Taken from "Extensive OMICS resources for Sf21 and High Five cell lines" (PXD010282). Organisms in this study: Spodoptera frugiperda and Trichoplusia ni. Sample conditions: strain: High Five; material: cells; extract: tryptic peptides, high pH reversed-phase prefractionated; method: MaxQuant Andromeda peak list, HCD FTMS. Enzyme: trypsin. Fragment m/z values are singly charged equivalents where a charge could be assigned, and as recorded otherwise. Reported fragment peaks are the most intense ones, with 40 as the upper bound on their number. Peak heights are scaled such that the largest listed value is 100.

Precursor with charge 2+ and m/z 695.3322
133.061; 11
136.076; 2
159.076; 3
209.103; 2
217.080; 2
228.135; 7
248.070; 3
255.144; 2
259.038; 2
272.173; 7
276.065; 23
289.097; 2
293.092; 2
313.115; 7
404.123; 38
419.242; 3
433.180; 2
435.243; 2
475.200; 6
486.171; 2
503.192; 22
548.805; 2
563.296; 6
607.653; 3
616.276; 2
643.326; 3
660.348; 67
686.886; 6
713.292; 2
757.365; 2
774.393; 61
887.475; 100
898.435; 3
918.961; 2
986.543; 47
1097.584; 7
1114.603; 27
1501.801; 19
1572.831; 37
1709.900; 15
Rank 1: DC(cam)QVINPGSFPR
Assignment confidence: 0.99
PTMs: carbamidomethylation on C2 | Formula: C59H92N18O19S | Calculated monoisotopic mass: 1388.6507 Da | Precursor mass error: -0.6 ppm | Matched intensity: 78% | Cleavages seen: 8 of 11 | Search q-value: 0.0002 | Neutral mass: 1388.650 Da | Order not fixed by the main ion series: D1-C2, G8-S9, P11-R12
Peak labels:
133.061; 11 "none"
136.076; 2 "none"
159.076; 3 "none"
209.103; 2 "none"
217.080; 2 "none"
228.135; 7 "internal-QV"
248.070; 3 "a2"
255.144; 2 "y2-NH3"
259.038; 2 "none"
272.173; 7 "y2"
276.065; 23 "b2"
289.097; 2 "internal-C(cam)Q"
293.092; 2 "none"
313.115; 7 "none"
404.123; 38 "b3"
419.242; 3 "y3"
433.180; 2 "none"
435.243; 2 "none"
475.200; 6 "a4"
486.171; 2 "b4-NH3"
503.192; 22 "b4"
548.805; 2 "y10-H2O^2"
563.296; 6 "y5"
607.653; 3 "none"
616.276; 2 "b5"
643.326; 3 "y6-NH3"
660.348; 67 "y6"
686.886; 6 "none"
713.292; 2 "b6-NH3"
757.365; 2 "y7-NH3"
774.393; 61 "y7"
887.475; 100 "y8"
898.435; 3 "none"
918.961; 2 "none"
986.543; 47 "y9"
1097.584; 7 "y10-NH3"
1114.603; 27 "y10"
1501.801; 19 "none"
1572.831; 37 "none"
1709.900; 15 "none"